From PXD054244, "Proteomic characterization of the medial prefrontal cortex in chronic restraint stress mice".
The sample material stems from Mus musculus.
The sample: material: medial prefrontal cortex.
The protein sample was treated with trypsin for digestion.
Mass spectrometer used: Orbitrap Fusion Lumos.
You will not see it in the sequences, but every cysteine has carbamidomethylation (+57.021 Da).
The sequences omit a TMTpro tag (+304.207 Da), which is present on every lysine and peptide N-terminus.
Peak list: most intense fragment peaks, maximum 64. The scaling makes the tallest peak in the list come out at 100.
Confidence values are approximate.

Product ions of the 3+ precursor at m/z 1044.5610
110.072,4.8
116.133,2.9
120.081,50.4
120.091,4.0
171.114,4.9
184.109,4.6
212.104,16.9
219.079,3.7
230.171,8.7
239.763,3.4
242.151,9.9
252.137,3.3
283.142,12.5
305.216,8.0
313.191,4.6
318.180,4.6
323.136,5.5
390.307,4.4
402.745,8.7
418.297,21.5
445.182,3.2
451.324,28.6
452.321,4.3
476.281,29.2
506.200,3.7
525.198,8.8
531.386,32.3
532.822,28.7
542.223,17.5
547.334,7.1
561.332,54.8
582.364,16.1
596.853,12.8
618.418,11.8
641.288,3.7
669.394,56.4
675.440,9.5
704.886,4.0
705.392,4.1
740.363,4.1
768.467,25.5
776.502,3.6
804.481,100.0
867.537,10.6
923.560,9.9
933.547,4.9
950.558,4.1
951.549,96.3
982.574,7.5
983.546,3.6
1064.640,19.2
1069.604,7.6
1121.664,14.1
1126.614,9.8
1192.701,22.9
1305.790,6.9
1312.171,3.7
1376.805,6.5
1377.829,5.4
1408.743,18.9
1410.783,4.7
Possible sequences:
1. LISGEFIGALAMSEPNAGSDVVSMK (prob. 99%)
Modified residues: only the fixed ones; Chemical formula: C125[13C]14H229N29[15N]4O43S2; Monoisotopic mass: 3130.6540 Da; Intensity explained: 74%; Bonds covered: 20 of 24; Source protein: Isovaleryl-CoA dehydrogenase, mitochondrial (Ivd, Q9JHI5); Location: 154-178; Organism: Mus musculus; Measured neutral mass: 3130.661 Da
Identified fragments: 120.08 -> immonium F, 171.11 -> internal-IG, 184.11 -> internal-PN-CO, 212.10 -> internal-PN, 242.15 -> internal-IGA, 283.14 -> internal-PNA, 305.22 -> whole tag, 313.19 -> internal-GALA, 390.31 -> a1, 418.30 -> b1, 451.32 -> y1, 531.39 -> b2, 542.22 -> internal-PNAGSD, 582.36 -> y2, 618.42 -> b3, 669.39 -> y3, 675.44 -> b4, 704.89 -> y11++, 705.39 -> y11++ M+1, 768.47 -> y4, 804.48 -> b5, 867.54 -> y5, 923.56 -> a6, 933.55 -> b6-H2O, 951.55 -> b6, 982.57 -> y6, 1064.64 -> b7, 1069.60 -> y7, 1121.66 -> b8, 1126.61 -> y8, 1192.70 -> b9, 1305.79 -> b10, 1376.81 -> b11, 1408.74 -> y11